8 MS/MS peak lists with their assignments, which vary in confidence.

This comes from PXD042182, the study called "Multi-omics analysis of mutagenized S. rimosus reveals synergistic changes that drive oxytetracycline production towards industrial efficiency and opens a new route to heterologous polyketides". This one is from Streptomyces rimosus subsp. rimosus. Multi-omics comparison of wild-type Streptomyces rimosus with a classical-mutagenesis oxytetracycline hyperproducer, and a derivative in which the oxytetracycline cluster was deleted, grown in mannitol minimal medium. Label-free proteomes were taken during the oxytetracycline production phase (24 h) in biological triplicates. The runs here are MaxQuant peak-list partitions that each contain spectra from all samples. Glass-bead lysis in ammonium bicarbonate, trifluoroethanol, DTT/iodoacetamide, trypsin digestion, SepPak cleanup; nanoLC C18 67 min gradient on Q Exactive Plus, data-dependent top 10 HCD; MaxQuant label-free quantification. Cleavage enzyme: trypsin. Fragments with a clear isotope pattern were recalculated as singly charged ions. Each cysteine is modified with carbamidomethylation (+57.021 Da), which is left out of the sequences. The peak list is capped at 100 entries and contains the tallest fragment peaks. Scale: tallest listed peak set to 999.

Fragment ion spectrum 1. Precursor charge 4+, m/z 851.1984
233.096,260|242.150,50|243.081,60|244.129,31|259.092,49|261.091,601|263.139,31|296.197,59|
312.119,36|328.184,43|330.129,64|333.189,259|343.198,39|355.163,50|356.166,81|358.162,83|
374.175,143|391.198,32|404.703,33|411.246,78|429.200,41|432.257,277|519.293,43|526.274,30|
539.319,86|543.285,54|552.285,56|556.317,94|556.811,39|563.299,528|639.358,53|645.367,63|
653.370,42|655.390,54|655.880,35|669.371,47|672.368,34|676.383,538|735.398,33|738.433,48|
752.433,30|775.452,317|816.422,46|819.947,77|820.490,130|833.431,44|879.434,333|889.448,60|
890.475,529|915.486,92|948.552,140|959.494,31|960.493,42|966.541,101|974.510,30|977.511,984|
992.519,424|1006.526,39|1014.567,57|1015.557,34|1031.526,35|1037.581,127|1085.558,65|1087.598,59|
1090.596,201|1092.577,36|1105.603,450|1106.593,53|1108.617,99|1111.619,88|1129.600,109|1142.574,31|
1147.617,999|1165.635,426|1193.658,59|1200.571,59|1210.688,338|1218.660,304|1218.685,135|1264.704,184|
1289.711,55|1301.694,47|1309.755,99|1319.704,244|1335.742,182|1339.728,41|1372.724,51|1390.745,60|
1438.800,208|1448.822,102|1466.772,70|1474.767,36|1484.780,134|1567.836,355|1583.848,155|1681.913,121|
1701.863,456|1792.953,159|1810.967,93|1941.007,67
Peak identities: a2 (233.096) | IQ internal (242.150) | b2-H2O (243.081) | DK internal (244.129) | EE internal (259.092) | b2 (261.091) | YV internal (263.139) | PVV internal (296.197) | EEA-H2O internal (312.119) | EEA internal (330.129) | y3 (333.189) | VDK internal (343.198) | b3-H2O (356.166) | VEE internal (358.162) | b3 (374.175) | QYV internal (391.198) | VEEA internal (429.200) | y4 (432.257) | PVVDK internal (539.319) | b5-H2O (552.285) | y5 (563.299) | b6 (669.371) | y6 (676.383) | y7 (775.452) | y8 (890.475) | y9-NH3 (960.493) | y9 (977.511) | b9-NH3 (992.519) | b18^2 (1006.526) | y10 (1090.596) | b20^2 (1092.577) | y11-H2O (1129.600) | y11 (1147.617) | b11 (1193.658) | y12 (1218.660) | y13-H2O (1301.694) | y13 (1319.704) | y14-H2O (1372.724) | y14 (1390.745) | b13-H2O (1466.772) | b13 (1484.780) | b14 (1583.848) | y17-H2O (1701.863) | b17 (1941.007)
Candidate sequences:
#1 EMLPVVDKPAIQYVVEEAATAGLSDVLMVTGR: confident
Mods: none | Bond coverage: 19 of 31 | Taxon: Streptomyces rimosus

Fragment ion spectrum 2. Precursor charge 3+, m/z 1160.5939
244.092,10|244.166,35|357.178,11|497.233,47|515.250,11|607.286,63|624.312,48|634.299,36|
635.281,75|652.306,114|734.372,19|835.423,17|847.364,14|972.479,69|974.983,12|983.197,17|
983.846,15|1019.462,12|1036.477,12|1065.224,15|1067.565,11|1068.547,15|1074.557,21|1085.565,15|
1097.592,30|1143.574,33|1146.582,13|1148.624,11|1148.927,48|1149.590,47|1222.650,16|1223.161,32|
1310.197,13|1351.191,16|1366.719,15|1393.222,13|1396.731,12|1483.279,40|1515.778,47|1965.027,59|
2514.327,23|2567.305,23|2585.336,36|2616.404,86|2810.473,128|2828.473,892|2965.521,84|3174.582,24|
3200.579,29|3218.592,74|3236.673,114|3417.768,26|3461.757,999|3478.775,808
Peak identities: b2 (244.092) | y2 (244.166) | b3 (357.178) | b5-H2O (497.233) | b5 (515.250) | a6 (624.312) | b6-H2O (634.299) | b6-NH3 (635.281) | b6 (652.306) | y8 (734.372) | y9 (835.423) | b8-NH3 (847.364) | y10 (972.479) | b10-NH3 (1019.462) | b10 (1036.477) | y11-H2O (1067.565) | y11-NH3 (1068.547) | y11 (1085.565) | y24^2 (1222.650) | y24^2 M+1 (1223.161) | y29^2 (1483.279) | y15 (1515.778) | b19 (1965.027) | y26 (2616.404) | y28-H2O (2810.473) | y28 (2828.473) | y29 (2965.521) | b32-H2O (3218.592) | y32 (3236.673)
Candidate sequences:
#1 QDLSAHPDTAPVTGLRPAHPAYVIHTSGSTGTPK: probable
Mods: none | Bond coverage: 12 of 33 | Taxon: Streptomyces rimosus

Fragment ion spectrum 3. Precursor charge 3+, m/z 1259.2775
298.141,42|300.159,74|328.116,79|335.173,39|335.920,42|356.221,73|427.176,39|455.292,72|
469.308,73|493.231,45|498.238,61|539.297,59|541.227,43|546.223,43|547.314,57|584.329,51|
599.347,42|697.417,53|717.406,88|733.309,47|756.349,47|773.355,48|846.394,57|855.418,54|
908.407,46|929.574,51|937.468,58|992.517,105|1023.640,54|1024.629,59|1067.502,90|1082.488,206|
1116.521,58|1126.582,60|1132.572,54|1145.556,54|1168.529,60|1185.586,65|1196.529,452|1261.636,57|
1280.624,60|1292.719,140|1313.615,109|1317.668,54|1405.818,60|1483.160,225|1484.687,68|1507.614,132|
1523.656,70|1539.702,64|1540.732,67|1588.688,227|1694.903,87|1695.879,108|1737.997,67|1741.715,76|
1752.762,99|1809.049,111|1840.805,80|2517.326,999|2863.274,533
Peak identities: EVA internal (300.159) | PDD internal (328.116) | PDDFA internal (546.223) | y5 (547.314) | y7 (717.406) | y9 (929.574) | b10 (1082.488) | a11 (1168.529) | b11 (1196.529) | y12 (1292.719) | y13 (1405.818) | b14 (1523.656) | y16 (1694.903) | b16 (1741.715) | b17 (1840.805)
Candidate sequences:
#1 (+42.01)-SDATLHDATQNPDDFAVQISDSIESFIVAVTEVAK: probable
Mods: acetylation on the N-terminus | Bond coverage: 11 of 34 | Taxon: Streptomyces rimosus

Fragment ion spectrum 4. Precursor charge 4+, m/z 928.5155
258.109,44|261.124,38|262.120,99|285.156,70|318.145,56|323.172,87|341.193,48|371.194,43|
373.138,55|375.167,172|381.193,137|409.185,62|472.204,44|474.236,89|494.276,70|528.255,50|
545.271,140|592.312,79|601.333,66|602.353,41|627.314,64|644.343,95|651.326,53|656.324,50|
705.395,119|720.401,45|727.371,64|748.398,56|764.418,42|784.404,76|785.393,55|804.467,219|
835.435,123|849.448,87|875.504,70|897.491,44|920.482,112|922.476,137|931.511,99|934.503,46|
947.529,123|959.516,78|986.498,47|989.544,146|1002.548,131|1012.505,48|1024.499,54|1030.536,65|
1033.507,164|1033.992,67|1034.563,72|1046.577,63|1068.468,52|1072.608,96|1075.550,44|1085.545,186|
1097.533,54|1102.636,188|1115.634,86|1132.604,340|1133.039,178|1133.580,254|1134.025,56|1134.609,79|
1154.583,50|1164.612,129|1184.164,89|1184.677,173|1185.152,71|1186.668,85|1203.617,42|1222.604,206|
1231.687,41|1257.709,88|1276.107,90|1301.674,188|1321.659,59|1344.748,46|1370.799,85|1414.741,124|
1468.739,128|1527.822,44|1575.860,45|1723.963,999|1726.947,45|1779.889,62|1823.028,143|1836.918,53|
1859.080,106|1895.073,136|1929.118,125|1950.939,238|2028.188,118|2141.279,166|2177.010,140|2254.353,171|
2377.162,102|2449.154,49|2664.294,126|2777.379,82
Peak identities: VAN internal (285.156) | PGPA internal (323.172) | PYN internal (375.167) | PYNV internal (474.236) | PYNVA internal (545.271) | y5 (601.333) | b7-H2O (644.343) | y11^2 (651.326) | y6 (748.398) | y13^2 (764.418) | y7 (849.448) | y8 (920.482) | b10 (947.529) | b11 (1046.577) | y10 (1164.612) | y21^2 (1184.164) | b13 (1231.687) | y11 (1301.674) | b14 (1344.748) | y12 (1414.741) | y13 (1527.822) | y15 (1723.963) | y16 (1823.028)
Candidate sequences:
#1 ELPGPAPTALVANLPYNVAVPVLLHMLATFPTIDR: probable
Mods: none | Bond coverage: 14 of 34 | Taxon: Streptomyces rimosus

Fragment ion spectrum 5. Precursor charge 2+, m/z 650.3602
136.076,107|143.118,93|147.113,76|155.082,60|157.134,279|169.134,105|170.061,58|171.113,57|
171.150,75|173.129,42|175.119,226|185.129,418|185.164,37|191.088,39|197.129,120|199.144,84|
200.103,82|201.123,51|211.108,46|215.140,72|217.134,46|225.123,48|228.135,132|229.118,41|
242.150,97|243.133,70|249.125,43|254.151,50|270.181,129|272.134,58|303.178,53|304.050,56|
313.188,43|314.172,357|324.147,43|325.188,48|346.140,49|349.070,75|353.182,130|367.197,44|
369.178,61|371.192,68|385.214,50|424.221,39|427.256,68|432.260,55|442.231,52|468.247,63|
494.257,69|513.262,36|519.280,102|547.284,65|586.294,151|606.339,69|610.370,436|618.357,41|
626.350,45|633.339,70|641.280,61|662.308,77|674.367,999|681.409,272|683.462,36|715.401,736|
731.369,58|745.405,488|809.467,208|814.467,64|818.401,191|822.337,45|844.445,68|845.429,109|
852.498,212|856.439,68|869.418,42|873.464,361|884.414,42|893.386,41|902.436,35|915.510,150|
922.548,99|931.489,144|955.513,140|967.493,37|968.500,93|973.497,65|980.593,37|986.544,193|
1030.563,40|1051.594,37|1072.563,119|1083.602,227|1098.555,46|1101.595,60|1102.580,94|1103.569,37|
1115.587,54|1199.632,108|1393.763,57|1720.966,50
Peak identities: a2 (157.134) | y1 (175.119) | b2 (185.129) | PGV internal (254.151) | LQA internal (313.188) | b3 (314.172) | APGV internal (325.188) | ELQ-H2O internal (353.182) | ELQ internal (371.192) | b4 (427.256) | ELQA internal (442.231) | y6-CH4SO (610.370) | parent-CH4SO^2 (618.357) | b6 (626.350) | y6 (674.367) | y7-CH4SO (681.409) | y7 (745.405) | y8-CH4SO (809.467) | y8-NH3 (856.439) | y8 (873.464) | y9-CH4SO (922.548) | y9 (986.544) | y10-CH4SO (1051.594) | y10-NH3 (1098.555) | y10 (1115.587)
Candidate sequences:
#1 ALELQAPGVM(+15.99)VR: confident
Mods: oxidation on M10 | Bond coverage: 6 of 11 | Taxon: Streptomyces rimosus

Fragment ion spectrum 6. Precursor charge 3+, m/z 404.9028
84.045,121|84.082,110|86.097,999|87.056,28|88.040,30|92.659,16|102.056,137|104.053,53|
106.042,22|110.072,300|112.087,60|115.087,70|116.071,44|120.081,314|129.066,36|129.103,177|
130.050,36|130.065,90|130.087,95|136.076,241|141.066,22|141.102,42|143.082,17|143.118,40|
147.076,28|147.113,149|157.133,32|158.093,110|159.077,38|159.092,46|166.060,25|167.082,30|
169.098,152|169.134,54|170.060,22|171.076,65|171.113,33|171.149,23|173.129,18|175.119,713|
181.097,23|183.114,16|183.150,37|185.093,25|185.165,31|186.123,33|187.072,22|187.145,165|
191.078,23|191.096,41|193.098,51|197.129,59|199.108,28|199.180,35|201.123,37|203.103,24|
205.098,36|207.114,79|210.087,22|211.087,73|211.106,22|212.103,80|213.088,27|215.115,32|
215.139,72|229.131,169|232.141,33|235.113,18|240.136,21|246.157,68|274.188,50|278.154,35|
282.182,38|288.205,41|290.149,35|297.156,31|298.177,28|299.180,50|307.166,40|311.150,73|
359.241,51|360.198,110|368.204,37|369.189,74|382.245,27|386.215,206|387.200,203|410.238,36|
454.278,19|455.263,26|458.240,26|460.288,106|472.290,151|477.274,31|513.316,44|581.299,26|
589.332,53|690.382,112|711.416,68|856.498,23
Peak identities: E-H2O immonium (84.045) | L/I immonium (86.097) | E immonium (102.056) | R-NH3 immonium (112.087) | b2 (129.066) | y1-NH3 (158.093) | y1 (175.119) | y2-NH3 (229.131) | y2 (246.157) | LPA internal (282.182) | y3 (359.241) | a5 (382.245) | b5 (410.238) | y4 (460.288) | y9-H2O^2 (477.274) | y5 (589.332) | y6 (690.382) | y8-H2O (856.498)
Candidate sequences:
#1 AGLPAITETIAR: confident
Mods: none | Bond coverage: 8 of 11 | Taxon: Streptomyces rimosus

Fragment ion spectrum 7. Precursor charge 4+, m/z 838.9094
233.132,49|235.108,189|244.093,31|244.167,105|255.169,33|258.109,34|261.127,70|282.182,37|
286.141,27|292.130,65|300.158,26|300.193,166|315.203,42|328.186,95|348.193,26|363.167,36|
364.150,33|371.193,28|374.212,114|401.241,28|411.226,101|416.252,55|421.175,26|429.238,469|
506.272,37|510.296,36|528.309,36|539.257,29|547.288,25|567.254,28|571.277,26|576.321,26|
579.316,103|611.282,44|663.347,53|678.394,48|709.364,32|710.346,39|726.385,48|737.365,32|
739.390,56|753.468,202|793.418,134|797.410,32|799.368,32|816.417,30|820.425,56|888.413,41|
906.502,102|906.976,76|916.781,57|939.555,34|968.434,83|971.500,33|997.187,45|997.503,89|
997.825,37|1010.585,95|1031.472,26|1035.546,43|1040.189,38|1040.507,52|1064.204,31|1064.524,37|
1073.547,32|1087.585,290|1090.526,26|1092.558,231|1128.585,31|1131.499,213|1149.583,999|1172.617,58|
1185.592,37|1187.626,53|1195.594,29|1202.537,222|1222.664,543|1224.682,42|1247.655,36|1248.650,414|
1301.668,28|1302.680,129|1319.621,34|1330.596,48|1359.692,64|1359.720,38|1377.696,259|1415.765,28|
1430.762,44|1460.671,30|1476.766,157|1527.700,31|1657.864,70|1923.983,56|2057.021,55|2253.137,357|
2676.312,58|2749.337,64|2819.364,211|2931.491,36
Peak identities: b2 (235.108) | AEG internal (258.109) | GLD internal (286.141) | EGL internal (300.158) | b3 (364.150) | AEGL internal (371.193) | b4 (421.175) | y7 (753.468) | y22^3 (797.410) | y17^2 (906.976) | y26^3 (916.781) | y8 (939.555) | y18^2 (971.500) | y29^3 (997.187) | y9 (1010.585) | y30^3 (1040.189) | y22^2 (1195.594) | y11 (1222.664) | y12 (1359.720) | y13 (1430.762) | y18-H2O (1923.983) | y19 (2057.021) | y21 (2253.137) | y27 (2819.364)
Candidate sequences:
#1 YAEGLAAGTEHPVDEPGLDAHPDAWPLIPGTR: confident
Mods: none | Bond coverage: 16 of 31 | Taxon: Streptomyces rimosus

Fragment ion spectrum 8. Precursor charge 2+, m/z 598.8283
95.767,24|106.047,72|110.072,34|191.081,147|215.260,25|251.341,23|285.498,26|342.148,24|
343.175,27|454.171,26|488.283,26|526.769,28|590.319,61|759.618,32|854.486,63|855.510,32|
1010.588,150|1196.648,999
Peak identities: b3 (343.175) | parent-NH3^2 (590.319) | y9 (854.486) | y10 (1010.588) | parent (1196.648)
Candidate sequences:
#1 ADRPAKPAGTGR: possible